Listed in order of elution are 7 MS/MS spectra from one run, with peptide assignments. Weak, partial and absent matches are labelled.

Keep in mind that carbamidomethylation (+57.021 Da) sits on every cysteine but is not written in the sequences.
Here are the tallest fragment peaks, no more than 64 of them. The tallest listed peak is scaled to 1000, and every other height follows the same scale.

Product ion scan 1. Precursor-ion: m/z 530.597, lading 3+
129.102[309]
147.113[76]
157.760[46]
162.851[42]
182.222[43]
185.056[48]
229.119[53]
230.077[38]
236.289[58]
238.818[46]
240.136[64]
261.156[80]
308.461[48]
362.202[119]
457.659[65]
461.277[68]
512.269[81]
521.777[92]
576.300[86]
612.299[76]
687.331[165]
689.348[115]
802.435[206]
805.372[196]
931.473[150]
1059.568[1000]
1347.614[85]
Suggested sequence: unidentified
Observed mass: 1588.769 Da

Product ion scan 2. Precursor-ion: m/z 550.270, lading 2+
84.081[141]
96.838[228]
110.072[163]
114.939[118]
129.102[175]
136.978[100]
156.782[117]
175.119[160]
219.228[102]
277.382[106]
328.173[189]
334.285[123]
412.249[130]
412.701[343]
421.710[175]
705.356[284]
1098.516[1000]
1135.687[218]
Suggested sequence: none found
Observed mass: 1098.525 Da

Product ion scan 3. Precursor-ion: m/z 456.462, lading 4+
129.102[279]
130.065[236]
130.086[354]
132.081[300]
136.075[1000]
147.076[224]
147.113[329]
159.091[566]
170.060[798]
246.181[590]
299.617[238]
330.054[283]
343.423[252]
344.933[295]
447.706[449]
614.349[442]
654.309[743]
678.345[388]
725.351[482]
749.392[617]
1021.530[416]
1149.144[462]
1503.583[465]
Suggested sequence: no confident match
Observed mass: 1821.819 Da

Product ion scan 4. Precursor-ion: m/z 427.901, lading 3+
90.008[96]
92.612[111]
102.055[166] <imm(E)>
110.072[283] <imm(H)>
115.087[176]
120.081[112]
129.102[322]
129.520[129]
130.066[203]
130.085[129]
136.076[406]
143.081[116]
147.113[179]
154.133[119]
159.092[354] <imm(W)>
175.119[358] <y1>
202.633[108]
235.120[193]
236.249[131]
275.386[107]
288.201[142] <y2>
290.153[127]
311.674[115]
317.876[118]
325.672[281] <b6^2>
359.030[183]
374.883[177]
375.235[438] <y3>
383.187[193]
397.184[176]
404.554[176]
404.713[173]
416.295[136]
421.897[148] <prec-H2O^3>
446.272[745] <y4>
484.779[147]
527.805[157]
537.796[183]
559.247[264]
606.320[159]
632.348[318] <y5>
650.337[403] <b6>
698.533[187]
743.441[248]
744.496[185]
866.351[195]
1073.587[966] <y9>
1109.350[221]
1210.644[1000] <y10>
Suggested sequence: AHRVGEWASLR
Confidence: 90%
Other candidates: none
Formula: C56H88N20O15; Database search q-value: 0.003; Observed mass: 1280.681 Da

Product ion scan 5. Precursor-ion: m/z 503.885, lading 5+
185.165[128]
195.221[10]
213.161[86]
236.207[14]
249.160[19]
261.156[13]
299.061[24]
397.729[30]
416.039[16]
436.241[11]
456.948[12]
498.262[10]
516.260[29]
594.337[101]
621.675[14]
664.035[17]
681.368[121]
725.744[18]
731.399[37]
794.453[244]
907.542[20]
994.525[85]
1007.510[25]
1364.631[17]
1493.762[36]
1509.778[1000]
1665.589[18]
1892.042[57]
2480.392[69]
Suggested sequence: no reliable match
Observed mass: 2514.389 Da

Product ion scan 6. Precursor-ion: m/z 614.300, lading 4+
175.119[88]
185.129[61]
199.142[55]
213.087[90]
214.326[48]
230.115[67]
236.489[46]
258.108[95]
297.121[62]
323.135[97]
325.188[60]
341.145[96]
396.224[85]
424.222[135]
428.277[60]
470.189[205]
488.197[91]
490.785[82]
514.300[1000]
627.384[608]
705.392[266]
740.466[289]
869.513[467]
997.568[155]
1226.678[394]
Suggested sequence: no confident match
Observed mass: 2453.171 Da
Some peaks fit a peptide that may have been co-isolated: ETQELLPIER (2+), giving y1 175.12, b4 488.20, y4 514.30, y5 627.38, y6 740.47, y7 869.51, y8 997.57

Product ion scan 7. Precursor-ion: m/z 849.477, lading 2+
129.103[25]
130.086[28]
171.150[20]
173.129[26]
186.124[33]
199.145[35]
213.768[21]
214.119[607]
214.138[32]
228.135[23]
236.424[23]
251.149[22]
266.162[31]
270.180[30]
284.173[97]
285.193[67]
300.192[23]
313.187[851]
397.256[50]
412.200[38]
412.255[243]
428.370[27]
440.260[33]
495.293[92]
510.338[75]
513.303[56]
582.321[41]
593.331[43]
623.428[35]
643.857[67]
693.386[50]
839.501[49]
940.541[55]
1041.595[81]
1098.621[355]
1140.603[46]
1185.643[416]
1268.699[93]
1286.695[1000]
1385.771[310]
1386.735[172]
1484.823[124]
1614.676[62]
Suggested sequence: no peptide assigned
Observed mass: 1696.939 Da

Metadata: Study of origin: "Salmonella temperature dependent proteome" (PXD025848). Taxonomy: Salmonella enterica subsp. enterica serovar Typhimurium str. 14028S. Sample details: strain: 14028s (NCTC 12023); genotype: wild type; material: whole cell lysate; treatment: growth temperature 20 °C; medium: LB medium. Digest: trypsin. MS/MS acquired on Q Exactive.